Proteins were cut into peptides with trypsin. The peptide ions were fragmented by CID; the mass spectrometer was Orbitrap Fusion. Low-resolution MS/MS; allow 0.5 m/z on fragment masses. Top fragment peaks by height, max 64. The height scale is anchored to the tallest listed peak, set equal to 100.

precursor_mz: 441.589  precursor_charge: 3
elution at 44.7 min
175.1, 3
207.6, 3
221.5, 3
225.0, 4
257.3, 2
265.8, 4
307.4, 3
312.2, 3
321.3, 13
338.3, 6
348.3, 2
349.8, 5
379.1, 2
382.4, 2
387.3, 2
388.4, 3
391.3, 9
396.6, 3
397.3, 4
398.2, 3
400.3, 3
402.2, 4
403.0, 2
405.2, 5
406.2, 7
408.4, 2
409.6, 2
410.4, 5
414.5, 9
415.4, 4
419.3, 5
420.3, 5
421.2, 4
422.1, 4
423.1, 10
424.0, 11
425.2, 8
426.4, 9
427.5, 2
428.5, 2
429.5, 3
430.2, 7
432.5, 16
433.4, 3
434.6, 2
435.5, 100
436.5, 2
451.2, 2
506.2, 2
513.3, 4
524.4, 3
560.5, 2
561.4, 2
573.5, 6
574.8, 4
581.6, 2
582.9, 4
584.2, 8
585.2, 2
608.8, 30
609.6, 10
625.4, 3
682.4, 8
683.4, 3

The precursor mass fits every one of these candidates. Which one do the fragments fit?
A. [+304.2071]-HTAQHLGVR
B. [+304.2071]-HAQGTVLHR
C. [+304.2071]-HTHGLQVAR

B, that is, [+304.2071]-HAQGTVLHR. Ion matches (b and y): 5 for A, 14 for B and 3 for C.

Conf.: 99%
Peak labels: 175.1 y1 | 312.2 y2 | 524.4 y4 | 625.4 y5 | 682.4 y6 | 513.3 b2 | 321.3 b3++ | 391.3 b5-H2O++ | 435.5 precursor-H2O+++ | 683.4 y6 13C